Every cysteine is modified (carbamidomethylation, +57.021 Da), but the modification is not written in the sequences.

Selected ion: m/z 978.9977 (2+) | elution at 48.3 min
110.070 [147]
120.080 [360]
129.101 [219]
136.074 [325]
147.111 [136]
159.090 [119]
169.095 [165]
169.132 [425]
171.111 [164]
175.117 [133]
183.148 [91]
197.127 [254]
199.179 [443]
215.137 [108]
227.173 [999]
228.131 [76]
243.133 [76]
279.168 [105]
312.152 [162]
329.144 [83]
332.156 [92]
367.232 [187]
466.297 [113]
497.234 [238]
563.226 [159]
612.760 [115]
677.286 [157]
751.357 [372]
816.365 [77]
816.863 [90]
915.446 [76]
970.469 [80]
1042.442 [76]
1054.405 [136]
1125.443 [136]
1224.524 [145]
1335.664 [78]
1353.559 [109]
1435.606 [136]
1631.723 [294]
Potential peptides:
* ILVPVDGSENSMHAVEFI (confidence 60%)
Neutral mass: 1955.981 Da
Annotation: b2 227.173 | a2 199.179 | Imm-F 120.080 | y15 1631.723 | int(PVD) 312.152 | Imm-H 110.070 | y13 1435.606 | y2 279.168 | y15^2 M+1 816.863 | p-NH3^2 970.469 | y15^2 816.365

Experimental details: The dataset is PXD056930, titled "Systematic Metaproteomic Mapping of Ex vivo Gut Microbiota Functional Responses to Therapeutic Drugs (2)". Sample details: organism: human gut metagenome; material: feces (ex vivo cultured gut microbiota). Digestion was done with trypsin. The mass spectrometer used was Orbitrap Exploris 480, with HCD as the fragmentation method.